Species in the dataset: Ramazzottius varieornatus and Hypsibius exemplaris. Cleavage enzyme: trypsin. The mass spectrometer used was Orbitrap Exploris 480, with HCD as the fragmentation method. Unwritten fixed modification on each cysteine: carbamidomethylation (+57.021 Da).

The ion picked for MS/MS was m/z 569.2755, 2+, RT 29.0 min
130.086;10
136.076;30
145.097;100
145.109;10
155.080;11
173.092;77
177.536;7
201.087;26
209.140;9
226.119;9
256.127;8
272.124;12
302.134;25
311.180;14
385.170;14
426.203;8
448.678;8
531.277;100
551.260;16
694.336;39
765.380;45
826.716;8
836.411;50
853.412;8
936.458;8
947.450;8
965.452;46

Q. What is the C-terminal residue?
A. Lysine, i.e. K.

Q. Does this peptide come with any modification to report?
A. Nope.

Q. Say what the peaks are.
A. y5 = 531.277; y6 +Y = 694.336; y7 +A = 765.380; y8 +A = 836.411; y9 +E = 965.452; b2 +TA = 173.092; b3 +E = 302.134; y1-NH3 = 130.086; y9-H2O = 947.450; b2-H2O = 155.080; b5-H2O = 426.203; a2 = 145.097; internal AE = 201.087; internal PSA = 256.127; internal AEA = 272.124; internal PSAE = 385.170; Imm-Y = 136.076

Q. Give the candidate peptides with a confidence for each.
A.
1. TAEAAYPSAEK (99%)

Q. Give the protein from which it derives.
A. Tyrosine--tRNA ligase (RvY_16965-1, A0A1D1W6M2, Ramazzottius varieornatus), residues 371 to 381.

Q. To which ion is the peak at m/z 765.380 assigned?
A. m/z 765.380 is due to y7, that is, the last 7 residues (AYPSAEK), charge 1+.

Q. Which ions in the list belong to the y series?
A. y5, y6, y7, y8 and y9.

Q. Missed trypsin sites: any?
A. The peptide contains none.